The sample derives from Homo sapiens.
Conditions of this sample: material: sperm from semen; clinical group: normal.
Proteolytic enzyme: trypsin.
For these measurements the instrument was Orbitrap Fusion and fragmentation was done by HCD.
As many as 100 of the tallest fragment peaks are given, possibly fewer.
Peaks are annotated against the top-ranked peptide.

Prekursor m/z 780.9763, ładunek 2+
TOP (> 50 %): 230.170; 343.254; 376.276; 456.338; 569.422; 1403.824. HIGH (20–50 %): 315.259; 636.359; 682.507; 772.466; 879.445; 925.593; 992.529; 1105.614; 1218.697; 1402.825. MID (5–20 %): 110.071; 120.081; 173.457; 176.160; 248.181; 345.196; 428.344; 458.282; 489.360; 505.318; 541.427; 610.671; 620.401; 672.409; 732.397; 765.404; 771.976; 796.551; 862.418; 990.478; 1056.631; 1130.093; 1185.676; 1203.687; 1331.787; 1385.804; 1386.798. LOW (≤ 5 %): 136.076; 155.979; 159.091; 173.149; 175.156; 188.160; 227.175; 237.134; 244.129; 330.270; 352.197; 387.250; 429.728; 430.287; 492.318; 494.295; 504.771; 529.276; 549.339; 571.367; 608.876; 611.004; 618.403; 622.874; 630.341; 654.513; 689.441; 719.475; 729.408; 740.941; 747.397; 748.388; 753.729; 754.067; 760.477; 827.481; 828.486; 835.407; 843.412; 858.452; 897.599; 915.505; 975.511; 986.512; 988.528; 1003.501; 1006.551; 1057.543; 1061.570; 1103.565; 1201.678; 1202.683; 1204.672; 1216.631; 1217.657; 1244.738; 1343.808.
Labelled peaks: tag ion at 230.170, b1 at 343.254, b2 at 456.338, b3 at 569.422, y1 at 376.276, y6 at 992.529, y5 at 879.445, y8 at 1218.697, y7 at 1105.614, a1 at 315.259, b4 at 682.507, y3 at 636.359, precursor-NH3++ at 772.466, b6 at 925.593, y2 at 505.318, y4 at 765.404, b5 at 796.551, b8 at 1185.676, b7 at 1056.631, precursor-H2O++ at 771.976, a2 at 428.344, a3 at 541.427, y5-NH3 at 862.418, y4-H2O at 747.397, a6 at 897.599, a4 at 654.513, y8-NH3 isotope at 1202.683, y8-NH3 at 1201.678, y6-NH3 at 975.511, int. LL at 227.175
Rank 1: (+229.16)-ILLLNEMEK(+229.16)
ID confidence: confident
Other candidates: n/a
Modifications: a TMT 6/10/11-plex tag on the N-terminus and a TMT 6/10/11-plex tag on K9; Elemental formula: C65[13C]8H127N13[15N]2O19S; Theoretical neutral mass: 1559.9362 Da; Cleavages seen: 8 of 8; Source protein: Glycogen debranching enzyme (AGL, P35573); Position in protein: 9-17; Precursor neutral mass: 1559.938 Da